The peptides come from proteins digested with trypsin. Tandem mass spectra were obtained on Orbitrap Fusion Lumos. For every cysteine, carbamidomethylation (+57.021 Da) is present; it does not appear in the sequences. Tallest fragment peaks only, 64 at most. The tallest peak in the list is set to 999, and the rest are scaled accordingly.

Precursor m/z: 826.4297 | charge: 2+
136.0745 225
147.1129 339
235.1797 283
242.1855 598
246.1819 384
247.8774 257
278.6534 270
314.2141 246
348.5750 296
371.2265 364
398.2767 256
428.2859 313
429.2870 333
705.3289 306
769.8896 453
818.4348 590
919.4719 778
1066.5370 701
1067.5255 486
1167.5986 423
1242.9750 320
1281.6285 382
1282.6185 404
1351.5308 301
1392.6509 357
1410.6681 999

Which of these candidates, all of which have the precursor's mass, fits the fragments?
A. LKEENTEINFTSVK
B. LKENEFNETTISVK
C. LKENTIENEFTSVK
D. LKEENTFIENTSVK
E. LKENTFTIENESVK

Option E. b and y ions matched to peaks: 7 for A, 8 for B, 9 for C, 7 for D and 12 for E.

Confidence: 0.99
Annotated peaks: 147.11: y(1) | 242.19: b(2) | 246.18: y(2) | 371.23: b(3) | 705.33: y(6) | 769.89: y(13)^2 | 818.43: y(7) | 919.47: y(8) | 1066.54: y(9) | 1167.60: y(10) | 1281.63: y(11) | 1392.65: y(12)-18 | 1410.67: y(12)